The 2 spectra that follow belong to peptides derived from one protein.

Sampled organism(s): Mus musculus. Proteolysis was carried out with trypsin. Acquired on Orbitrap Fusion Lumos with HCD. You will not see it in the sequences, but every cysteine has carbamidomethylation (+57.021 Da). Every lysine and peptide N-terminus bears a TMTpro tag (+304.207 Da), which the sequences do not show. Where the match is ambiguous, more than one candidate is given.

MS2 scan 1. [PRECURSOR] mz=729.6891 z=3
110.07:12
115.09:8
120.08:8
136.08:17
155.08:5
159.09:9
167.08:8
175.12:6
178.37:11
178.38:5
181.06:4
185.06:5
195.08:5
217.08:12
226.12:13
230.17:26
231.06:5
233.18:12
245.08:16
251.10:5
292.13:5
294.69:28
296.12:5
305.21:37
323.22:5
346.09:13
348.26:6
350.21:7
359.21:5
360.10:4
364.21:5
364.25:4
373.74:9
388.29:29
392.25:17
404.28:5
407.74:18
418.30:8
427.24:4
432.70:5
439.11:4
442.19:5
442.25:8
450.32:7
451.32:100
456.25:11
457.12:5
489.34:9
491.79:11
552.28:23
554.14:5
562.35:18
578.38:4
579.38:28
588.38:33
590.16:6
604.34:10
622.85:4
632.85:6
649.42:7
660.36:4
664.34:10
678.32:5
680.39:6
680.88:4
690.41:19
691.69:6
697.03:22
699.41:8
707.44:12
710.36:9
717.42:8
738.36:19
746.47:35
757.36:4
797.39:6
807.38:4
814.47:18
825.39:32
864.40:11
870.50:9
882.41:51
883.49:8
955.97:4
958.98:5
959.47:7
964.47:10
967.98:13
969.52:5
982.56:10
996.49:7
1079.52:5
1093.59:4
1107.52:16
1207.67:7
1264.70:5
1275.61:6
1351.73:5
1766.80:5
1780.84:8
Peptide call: SCWSGPQVS(+79.97)PEHK, probability 99%
Matched peaks: {"imm. H": 110.07, "GP internal": 155.08, "imm. W": 159.09, "PQ internal": 226.12, "y2^2": 294.69, "intact tag": 305.21, "y3-H2O^2": 350.21, "y3^2": 359.21, "a1": 364.25, "b1": 392.25, "y4^2": 407.74, "y5-H3PO4^2": 442.25, "y1": 451.32, "y6-H3PO4^2": 491.79, "b2": 552.28, "y2": 588.38, "y8-H3PO4^2": 604.34, "y9-H3PO4^2": 632.85, "prec-H3PO4^3": 697.03, "y3-H2O": 699.41, "a3": 710.36, "y3": 717.42, "b3": 738.36, "a4": 797.39, "b4-H2O": 807.38, "y4": 814.47, "b4": 825.39, "b5-H2O": 864.40, "b5": 882.41, "y5-H3PO4": 883.49, "y6-H3PO4": 982.56, "a7": 1079.52, "b7": 1107.52, "y8-H3PO4": 1207.67, "y9-H3PO4": 1264.70, "b9-H3PO4": 1275.61, "y10-H3PO4": 1351.73}

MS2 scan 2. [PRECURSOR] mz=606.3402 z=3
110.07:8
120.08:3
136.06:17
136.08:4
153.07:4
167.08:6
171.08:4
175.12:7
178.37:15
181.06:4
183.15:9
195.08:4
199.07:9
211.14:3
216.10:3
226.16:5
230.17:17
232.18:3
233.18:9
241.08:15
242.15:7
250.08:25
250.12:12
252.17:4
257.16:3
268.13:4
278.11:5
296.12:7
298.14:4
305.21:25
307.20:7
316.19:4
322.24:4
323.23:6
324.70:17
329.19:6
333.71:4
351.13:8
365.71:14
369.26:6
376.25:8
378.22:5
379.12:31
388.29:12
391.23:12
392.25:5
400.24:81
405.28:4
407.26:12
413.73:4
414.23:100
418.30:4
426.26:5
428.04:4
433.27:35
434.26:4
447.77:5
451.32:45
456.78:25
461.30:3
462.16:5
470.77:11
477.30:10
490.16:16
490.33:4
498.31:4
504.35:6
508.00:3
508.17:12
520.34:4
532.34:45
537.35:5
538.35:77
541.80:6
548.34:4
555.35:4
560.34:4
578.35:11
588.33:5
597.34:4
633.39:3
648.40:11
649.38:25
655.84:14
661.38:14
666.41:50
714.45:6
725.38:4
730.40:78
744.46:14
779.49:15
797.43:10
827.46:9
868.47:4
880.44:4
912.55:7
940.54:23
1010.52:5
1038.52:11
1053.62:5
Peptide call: QVES(+79.97)PLLQSK, probability 99%
Matched peaks: {"y1^2": 226.16, "intact tag": 305.21, "y3-H2O^2": 324.70, "y3^2": 333.71, "a1": 405.28, "b1": 433.27, "y1": 451.32, "a2": 504.35, "y2-H2O": 520.34, "b2": 532.34, "y2": 538.35, "a3": 633.39, "y3-H2O": 648.40, "y3-NH3": 649.38, "b3": 661.38, "y3": 666.41, "b4-H3PO4": 730.40, "y4": 779.49, "b5-H3PO4": 827.46, "b6-H3PO4": 940.54, "a6": 1010.52, "b6": 1038.52, "b7-H3PO4": 1053.62}

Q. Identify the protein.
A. Serine/arginine repetitive matrix protein 2 (Srrm2, Q8BTI8).